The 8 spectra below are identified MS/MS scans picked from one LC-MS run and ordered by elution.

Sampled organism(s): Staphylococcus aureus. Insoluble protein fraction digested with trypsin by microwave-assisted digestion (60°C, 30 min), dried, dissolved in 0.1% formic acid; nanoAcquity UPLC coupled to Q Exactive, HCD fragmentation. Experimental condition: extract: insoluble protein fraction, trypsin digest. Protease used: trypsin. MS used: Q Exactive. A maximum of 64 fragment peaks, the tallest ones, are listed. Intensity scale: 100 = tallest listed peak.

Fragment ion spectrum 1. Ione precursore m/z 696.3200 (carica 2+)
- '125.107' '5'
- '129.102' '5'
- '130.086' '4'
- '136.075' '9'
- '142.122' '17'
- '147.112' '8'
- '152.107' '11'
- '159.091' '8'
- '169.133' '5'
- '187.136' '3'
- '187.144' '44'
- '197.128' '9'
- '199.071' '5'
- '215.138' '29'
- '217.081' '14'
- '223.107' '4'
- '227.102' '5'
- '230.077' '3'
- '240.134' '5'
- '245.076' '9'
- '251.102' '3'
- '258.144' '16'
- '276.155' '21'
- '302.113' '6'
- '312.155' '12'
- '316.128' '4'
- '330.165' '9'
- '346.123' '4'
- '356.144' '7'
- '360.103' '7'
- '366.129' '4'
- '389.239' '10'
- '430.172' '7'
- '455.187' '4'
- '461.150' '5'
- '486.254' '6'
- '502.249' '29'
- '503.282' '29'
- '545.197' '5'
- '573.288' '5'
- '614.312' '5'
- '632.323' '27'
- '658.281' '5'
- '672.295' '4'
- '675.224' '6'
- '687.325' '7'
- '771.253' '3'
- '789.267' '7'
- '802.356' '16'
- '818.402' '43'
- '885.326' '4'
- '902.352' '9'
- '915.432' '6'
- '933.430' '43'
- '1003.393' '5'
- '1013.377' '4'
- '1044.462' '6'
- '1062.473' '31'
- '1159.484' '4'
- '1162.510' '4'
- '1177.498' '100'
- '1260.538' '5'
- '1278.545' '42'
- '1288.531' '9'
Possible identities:
* LTDEDWENIEK, very high
Mods: none | Molecular formula: C60H90N14O24 | Mass error: +0.1 ppm | Cleavages seen: 10 of 10 | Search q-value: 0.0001 | From protein: Lipoate--protein ligase 1 (SAV1028, A0A0H3JR16)
Fragment ions:
- 1177.498: y9
- 187.144: a2
- 818.402: y6
- 933.430: y7
- 1278.545: y10
- 1062.473: y8
- 215.138: b2
- 503.282: y4
- 632.323: y5
- 276.155: y2
- 258.144: y2-H2O
- 217.081: internal-TD
- 312.155: b3-H2O
- 389.239: y3
- 245.076: internal-DE
- 197.128: b2-H2O
- 330.165: b3
- 147.112: y1
- 159.091: imm. W
- 430.172: internal-WEN
- 360.103: internal-DED
- 486.254: y4-NH3
- 1044.462: y8-H2O
- 302.113: internal-DW
- 545.197: internal-DWEN
- 1260.538: y10-H2O
- 129.102: y1-H2O
- 461.150: internal-TDED
- 1003.393: b8
- 614.312: y5-H2O
- 199.071: internal-TD-H2O
- 316.128: internal-WE
- 346.123: internal-TDE
- 1159.484: y9-H2O
- 130.086: y1-NH3

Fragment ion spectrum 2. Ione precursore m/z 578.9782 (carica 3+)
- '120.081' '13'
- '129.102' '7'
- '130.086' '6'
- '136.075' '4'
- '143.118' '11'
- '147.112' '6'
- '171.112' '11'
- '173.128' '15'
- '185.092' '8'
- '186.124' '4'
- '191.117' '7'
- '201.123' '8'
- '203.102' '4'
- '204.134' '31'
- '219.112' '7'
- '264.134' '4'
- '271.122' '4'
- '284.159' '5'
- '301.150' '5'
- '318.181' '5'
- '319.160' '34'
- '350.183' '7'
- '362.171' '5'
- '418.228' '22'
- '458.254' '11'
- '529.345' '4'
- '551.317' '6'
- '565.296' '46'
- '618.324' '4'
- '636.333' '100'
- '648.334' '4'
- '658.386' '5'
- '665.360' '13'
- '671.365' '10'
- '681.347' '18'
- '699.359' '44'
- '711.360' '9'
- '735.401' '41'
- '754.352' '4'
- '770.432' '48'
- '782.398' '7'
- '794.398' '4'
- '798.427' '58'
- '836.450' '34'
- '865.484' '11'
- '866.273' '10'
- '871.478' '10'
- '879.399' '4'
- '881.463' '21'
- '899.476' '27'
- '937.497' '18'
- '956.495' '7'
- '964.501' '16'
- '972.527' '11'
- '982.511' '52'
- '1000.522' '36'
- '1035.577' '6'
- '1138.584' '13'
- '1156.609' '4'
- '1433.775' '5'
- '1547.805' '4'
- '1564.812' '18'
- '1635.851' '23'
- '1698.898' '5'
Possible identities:
* VAMRPGSVTTVAFVDGK, very high
Mods: none | Molecular formula: C76H127N21O23S | Mass error: -0.4 ppm | Cleavages seen: 14 of 16 | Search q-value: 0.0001
Fragment ions:
- 636.333: y6
- 798.427: b8
- 982.511: b10-H2O
- 770.432: a8
- 565.296: y5
- 699.359: b7
- 735.401: y7
- 1000.522: b10
- 319.160: y3
- 836.450: y8
- 204.134: y2
- 899.476: b9
- 1635.851: y16
- 418.228: y4
- 881.463: b9-H2O
- 1564.812: y15
- 681.347: b7-H2O
- 937.497: y9
- 173.128: internal-VT-CO
- 120.081: imm. F
- 972.527: a10
- 458.254: b4
- 171.112: b2
- 143.118: a2
- 871.478: a9
- 671.365: a7
- 201.123: internal-VT
- 185.092: internal-TT-H2O
- 129.102: y1-H2O
- 191.117: internal-AF-CO
- 219.112: internal-AF
- 350.183: b7++
- 147.112: y1
- 130.086: y1-NH3
- 1433.775: y14
- 318.181: internal-VAF
- 362.171: internal-FVD
- 301.150: y3-H2O
- 203.102: internal-TT
- 186.124: y2-H2O
- 618.324: y6-H2O

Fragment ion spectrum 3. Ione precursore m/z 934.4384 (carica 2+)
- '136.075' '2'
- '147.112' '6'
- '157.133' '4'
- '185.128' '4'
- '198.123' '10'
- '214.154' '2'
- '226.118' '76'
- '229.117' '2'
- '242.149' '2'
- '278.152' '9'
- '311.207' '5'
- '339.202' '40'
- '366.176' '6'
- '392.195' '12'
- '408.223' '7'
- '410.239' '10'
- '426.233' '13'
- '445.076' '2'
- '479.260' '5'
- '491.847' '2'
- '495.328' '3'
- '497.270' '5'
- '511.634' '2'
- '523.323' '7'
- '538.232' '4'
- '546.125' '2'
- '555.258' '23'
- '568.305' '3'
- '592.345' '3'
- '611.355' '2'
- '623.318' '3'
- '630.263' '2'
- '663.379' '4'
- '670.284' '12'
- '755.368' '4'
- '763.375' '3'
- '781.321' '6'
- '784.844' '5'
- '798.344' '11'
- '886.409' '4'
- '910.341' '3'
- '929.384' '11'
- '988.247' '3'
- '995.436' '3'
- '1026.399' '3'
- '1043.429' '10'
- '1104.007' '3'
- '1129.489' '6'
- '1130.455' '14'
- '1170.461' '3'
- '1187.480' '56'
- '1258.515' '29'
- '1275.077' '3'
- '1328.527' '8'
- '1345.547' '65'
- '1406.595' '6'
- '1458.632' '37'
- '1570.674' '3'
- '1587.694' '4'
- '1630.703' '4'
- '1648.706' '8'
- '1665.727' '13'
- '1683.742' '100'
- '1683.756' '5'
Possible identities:
* ALPQLSAGSNMQDYNMK, very high
Mods: none | Molecular formula: C78H126N22O27S2 | Mass error: +1.0 ppm | Cleavages seen: 14 of 16 | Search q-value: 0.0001
Fragment ions:
- 1683.742: y15
- 226.118: internal-PQ
- 1345.547: y12
- 1187.480: y10
- 339.202: internal-LPQ
- 1458.632: y13
- 1258.515: y11
- 555.258: y4
- 1130.455: y9
- 426.233: internal-PQLS
- 1665.727: y15-H2O
- 392.195: y3
- 670.284: y5
- 929.384: y7
- 798.344: y6
- 1043.429: y8
- 410.239: b4
- 198.123: internal-PQ-CO
- 278.152: y2
- 1328.527: y12-NH3
- 523.323: b5
- 147.112: y1
- 781.321: y6-NH3
- 784.844: y14-H2O++
- 497.270: internal-PQLSA
- 185.128: b2
- 538.232: y4-NH3
- 663.379: b7-H2O
- 157.133: a2
- 592.345: b6-H2O
- 495.328: a5
- 1170.461: y10-NH3
- 1026.399: y8-NH3
- 214.154: internal-QL-CO
- 136.075: imm. Y
- 242.149: internal-QL

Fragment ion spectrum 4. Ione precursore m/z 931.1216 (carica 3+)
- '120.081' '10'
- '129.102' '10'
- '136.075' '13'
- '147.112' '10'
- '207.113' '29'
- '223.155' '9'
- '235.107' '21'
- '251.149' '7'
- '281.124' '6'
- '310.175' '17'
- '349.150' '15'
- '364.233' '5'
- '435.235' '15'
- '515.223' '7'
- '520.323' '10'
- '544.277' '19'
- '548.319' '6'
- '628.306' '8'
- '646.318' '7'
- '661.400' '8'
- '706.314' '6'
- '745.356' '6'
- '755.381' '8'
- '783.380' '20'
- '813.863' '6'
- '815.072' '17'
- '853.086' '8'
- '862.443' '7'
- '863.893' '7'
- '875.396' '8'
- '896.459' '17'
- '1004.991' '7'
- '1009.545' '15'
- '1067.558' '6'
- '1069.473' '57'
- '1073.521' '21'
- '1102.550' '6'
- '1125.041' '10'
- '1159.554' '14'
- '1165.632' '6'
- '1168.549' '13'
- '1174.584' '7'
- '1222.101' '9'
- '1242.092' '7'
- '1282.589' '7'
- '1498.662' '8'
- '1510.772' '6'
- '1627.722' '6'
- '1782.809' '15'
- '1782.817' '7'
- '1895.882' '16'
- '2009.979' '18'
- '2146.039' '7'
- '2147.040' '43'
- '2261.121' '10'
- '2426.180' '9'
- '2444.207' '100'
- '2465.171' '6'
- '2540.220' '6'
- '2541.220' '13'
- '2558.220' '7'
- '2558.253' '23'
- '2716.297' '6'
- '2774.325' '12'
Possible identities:
* SFNPSIHIIGVQSENVHGMAESFYK, very high
Mods: none | Molecular formula: C125H187N33O38S | Mass error: -0.2 ppm | Cleavages seen: 16 of 24 | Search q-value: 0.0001
Fragment ions:
- 1069.473: y9
- 207.113: a2
- 1073.521: y19++
- 235.107: b2
- 783.380: b7
- 544.277: y4
- 896.459: b8
- 310.175: y2
- 815.072: y22+++
- 1895.882: y17
- 349.150: b3
- 1782.809: y16
- 435.235: internal-PSIH
- 1009.545: b9
- 1159.554: b22-NH3++
- 136.075: imm. Y
- 2541.220: y23-NH3 isotope
- 1168.549: y10
- 147.112: y1
- 120.081: imm. F
- 129.102: y1-H2O
- 223.155: internal-IH-CO
- 2426.180: y22-NH3
- 1222.101: y22++
- 755.381: b14++
- 628.306: b6-H2O
- 853.086: y23+++
- 875.396: y7
- 1498.662: y13
- 661.400: internal-PSIHII
- 2146.039: y19
- 515.223: b5-H2O
- 1282.589: y11
- 251.149: internal-IH
- 1004.991: y18++
- 646.318: b6
- 706.314: y12++
- 2540.220: y23-NH3
- 548.319: internal-PSIHI
- 2465.171: b23-NH3
- 813.863: y14++
- 1165.632: b11
- 364.233: internal-IHI

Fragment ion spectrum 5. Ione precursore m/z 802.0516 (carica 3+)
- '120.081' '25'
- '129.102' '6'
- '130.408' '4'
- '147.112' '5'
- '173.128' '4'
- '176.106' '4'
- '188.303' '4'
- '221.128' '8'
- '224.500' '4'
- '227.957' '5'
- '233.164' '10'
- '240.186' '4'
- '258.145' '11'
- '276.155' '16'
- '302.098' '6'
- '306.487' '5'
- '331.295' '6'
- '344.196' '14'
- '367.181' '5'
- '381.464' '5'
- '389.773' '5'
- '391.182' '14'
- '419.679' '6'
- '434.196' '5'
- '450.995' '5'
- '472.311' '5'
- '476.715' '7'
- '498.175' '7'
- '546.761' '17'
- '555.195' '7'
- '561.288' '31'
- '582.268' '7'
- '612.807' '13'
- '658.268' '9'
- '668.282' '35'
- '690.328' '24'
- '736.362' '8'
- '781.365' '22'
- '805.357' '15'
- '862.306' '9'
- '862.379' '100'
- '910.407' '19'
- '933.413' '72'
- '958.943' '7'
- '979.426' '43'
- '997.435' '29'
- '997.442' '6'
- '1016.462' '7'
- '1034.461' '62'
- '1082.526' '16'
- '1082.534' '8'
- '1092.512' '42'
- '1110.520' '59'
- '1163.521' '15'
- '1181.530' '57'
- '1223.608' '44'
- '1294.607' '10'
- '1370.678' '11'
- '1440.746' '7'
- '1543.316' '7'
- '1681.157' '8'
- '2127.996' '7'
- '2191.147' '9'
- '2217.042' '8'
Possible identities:
* MDNHGILESLLFTAGDEGLDEK, very high
Mods: none | Molecular formula: C103H162N26O38S | Mass error: +2.7 ppm | Cleavages seen: 17 of 21 | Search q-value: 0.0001 | From protein: Segregation and condensation protein B (scpB, P60218)
Fragment ions:
- 862.379: y8
- 933.413: y9
- 1034.461: y10
- 1110.520: b10
- 1181.530: y11
- 1223.608: b11
- 979.426: b9-H2O
- 1092.512: b10-H2O
- 668.282: b6
- 561.288: y5
- 120.081: imm. F
- 690.328: y6
- 781.365: b7
- 910.407: b8
- 546.761: b10-H2O++
- 276.155: y2
- 1082.526: a10
- 1163.521: y11-H2O
- 805.357: y7
- 391.182: y3
- 258.145: y2-H2O
- 1370.678: b12
- 1294.607: y12
- 736.362: b13++
- 582.268: y11-H2O++
- 498.175: b4
- 555.195: b5
- 997.442: b9
- 129.102: y1-H2O
- 302.098: internal-GDE
- 147.112: y1

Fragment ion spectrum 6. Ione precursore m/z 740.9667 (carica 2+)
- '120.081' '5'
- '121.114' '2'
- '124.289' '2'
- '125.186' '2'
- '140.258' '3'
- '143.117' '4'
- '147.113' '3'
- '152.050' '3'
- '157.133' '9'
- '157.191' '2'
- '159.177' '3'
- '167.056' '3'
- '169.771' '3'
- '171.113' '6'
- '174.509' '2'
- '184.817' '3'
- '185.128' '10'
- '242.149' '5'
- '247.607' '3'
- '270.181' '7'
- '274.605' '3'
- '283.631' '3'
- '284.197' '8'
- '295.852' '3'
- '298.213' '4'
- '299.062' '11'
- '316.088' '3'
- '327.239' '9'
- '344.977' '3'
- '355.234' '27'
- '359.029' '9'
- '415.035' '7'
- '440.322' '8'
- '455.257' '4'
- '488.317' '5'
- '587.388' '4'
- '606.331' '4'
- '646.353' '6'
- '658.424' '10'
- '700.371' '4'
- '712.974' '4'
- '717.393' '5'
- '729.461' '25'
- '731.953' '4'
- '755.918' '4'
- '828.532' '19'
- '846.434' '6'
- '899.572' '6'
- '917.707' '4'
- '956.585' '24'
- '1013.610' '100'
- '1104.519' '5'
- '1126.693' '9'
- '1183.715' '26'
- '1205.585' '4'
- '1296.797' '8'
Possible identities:
* AILGIGGAVAAVLVTR, very high
Mods: none | Molecular formula: C67H121N19O18 | Mass error: +3.5 ppm | Cleavages seen: 11 of 15 | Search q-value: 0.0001
Fragment ions:
- 1013.610: y11
- 355.234: b4
- 1183.715: y13
- 729.461: y7
- 956.585: y10
- 828.532: y8
- 658.424: y6
- 185.128: b2
- 327.239: a4
- 1126.693: y12
- 157.133: a2
- 284.197: internal-ILG
- 1296.797: y14
- 899.572: y9
- 171.113: internal-LG
- 242.149: internal-AVA
- 488.317: y4
- 731.953: p-H2O++
- 143.117: internal-LG-CO
- 587.388: y5
- 298.213: b3

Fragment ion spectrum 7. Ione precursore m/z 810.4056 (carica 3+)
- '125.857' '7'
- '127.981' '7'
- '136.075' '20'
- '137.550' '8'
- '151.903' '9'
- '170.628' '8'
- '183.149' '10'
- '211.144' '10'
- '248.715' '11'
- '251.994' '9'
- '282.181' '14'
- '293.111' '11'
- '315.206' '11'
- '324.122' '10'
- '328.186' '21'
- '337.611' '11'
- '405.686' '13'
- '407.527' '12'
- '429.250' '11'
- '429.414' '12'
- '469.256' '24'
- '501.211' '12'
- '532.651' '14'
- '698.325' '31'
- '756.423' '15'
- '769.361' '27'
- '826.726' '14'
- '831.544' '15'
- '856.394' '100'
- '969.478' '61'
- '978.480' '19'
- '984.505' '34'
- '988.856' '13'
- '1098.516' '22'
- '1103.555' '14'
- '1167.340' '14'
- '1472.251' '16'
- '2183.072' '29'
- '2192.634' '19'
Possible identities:
* IDVFPIAPDISYEISANDFFR, high
Mods: none | Molecular formula: C114H165N25O34 | Mass error: -0.0 ppm | Cleavages seen: 8 of 20 | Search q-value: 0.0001 | From protein: 2-succinyl-5-enolpyruvyl-6-hydroxy-3-cyclohexene-1-carboxylate synthase (menD, Q99V50)
Fragment ions:
- 856.394: y7
- 969.478: y8
- 698.325: y5
- 2183.072: y19-H2O
- 769.361: y6
- 469.256: y3
- 1098.516: y9
- 328.186: b3
- 136.075: imm. Y
- 756.423: b7
- 282.181: internal-PIA
- 293.111: internal-YE
- 429.250: internal-FPIA
- 211.144: internal-PI
- 183.149: internal-PI-CO

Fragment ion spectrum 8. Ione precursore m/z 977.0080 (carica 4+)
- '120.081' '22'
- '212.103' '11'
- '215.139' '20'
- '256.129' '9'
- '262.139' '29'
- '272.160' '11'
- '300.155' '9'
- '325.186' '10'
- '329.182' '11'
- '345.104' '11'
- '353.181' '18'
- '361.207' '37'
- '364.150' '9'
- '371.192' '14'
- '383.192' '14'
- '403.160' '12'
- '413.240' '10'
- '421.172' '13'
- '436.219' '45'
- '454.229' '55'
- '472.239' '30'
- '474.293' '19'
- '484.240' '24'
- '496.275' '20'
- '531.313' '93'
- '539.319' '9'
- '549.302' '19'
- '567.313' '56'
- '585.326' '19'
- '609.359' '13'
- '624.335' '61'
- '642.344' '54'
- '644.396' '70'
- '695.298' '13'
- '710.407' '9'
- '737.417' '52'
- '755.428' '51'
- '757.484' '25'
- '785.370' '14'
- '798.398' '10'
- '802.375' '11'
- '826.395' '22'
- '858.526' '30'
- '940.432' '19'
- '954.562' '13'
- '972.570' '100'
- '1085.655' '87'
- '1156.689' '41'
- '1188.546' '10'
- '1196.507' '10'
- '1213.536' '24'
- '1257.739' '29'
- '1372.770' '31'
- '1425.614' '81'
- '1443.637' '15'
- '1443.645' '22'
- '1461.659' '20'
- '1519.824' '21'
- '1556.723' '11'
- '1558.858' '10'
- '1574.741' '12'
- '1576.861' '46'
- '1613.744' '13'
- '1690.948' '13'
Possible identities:
* EIQTIGIPGTIDNDINGTDFTIGFDTALNTIIGLVDK, very high
Mods: none | Molecular formula: C173H278N42O60 | Mass error: +0.9 ppm | Cleavages seen: 19 of 36 | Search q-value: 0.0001 | From protein: ATP-dependent 6-phosphofructokinase (pfkA, P65694)
Fragment ions:
- 972.570: y9
- 531.313: y5
- 1085.655: y10
- 644.396: y6
- 624.335: b6-H2O
- 567.313: b5-H2O
- 454.229: b4-H2O
- 642.344: b6
- 737.417: b7-H2O
- 755.428: b7
- 1576.861: y15
- 1156.689: y11
- 361.207: y3
- 1372.770: y13
- 472.239: b4
- 858.526: y8
- 262.139: y2
- 1257.739: y12
- 757.484: y7
- 484.240: internal-PGTID
- 120.081: imm. F
- 1519.824: y14
- 215.139: a2
- 585.326: b5
- 474.293: y4
- 353.181: b3-H2O
- 371.192: b3
- 421.172: internal-GTDF
- 954.562: y9-H2O
- 329.182: internal-LNT
- 272.160: internal-TIG
- 345.104: internal-DND
- 325.186: internal-GIPG
- 1558.858: y15-H2O
- 364.150: internal-TDF
- 256.129: internal-PGT